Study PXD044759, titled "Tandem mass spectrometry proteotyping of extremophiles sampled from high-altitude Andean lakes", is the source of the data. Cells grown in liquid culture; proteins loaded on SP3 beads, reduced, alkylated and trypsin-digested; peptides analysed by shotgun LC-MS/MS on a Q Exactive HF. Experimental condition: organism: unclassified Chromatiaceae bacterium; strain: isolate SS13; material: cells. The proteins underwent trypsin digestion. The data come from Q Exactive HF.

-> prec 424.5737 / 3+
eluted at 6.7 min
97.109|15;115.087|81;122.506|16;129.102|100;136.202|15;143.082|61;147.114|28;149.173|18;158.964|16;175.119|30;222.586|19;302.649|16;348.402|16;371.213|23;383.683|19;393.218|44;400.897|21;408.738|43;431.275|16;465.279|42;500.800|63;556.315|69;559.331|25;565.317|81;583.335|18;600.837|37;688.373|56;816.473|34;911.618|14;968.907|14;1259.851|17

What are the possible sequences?
* AAEALKEQGAKR 99%

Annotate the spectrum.
y1 (175.119), y4 (431.275), y5 (559.331), y6 (688.373), y7 (816.473), y7²⁺ (408.738), y8²⁺ (465.279), y9²⁺ (500.800), y10²⁺ (565.317), y11²⁺ (600.837), y11³⁺ (400.897), b2 (143.082), y10-H2O²⁺ (556.315), a2 (115.087)